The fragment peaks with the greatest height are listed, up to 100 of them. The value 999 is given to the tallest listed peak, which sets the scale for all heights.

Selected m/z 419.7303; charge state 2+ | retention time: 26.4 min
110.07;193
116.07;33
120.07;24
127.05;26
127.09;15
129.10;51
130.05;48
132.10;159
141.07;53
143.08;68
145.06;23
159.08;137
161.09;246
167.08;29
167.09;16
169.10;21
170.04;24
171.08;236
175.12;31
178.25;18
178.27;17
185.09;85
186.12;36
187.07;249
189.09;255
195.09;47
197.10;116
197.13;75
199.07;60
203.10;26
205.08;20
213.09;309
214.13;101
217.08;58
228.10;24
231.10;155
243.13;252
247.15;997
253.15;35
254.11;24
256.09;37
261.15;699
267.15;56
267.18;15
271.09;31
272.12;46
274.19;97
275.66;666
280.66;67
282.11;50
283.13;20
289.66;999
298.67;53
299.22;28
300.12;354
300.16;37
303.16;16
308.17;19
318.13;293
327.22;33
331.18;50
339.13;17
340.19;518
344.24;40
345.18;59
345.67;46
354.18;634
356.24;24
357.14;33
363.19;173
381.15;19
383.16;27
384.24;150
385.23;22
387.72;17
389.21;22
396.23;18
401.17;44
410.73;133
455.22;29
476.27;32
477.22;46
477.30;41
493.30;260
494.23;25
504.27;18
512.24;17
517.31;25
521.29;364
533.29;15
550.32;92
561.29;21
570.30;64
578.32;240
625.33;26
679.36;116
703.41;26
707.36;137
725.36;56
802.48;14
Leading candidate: GRLGHGEL
Assignment confidence: 65%
Not ruled out: GRIGHGEL [35%]
These differ only by I and L, which have the same mass.
Marked peaks for the leading candidate:
  132.10 y1 +L
  455.22 y4 +HGE
  512.24 y5 +G
  625.33 y6 +L
  214.13 b2 +GR
  327.22 b3 +L
  384.24 b4 +G
  521.29 b5 +H
  261.15 b5^2
  578.32 b6 +G
  289.66 b6^2
  707.36 b7 +E
  354.18 b7^2
  243.13 y2-H2O
  300.16 y3-H2O
  494.23 y5-H2O
  197.10 b2-NH3
  504.27 b5-NH3
  561.29 b6-NH3
  280.66 b6-H2O^2
  345.18 b7-H2O^2
  299.22 a3
  356.24 a4
  493.30 a5
  550.32 a6
  679.36 a7
  410.73 parent-H2O^2
  308.17 int(LGH)
  381.15 int(GHGE)
  110.07 imm H

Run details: Taxon: Homo sapiens. Sample conditions: clinical group: acute myeloid leukemia; extract: HLA-bound peptides (immunoprecipitation). The spectra come from peptides that were not subjected to protease digestion. These are HCD spectra.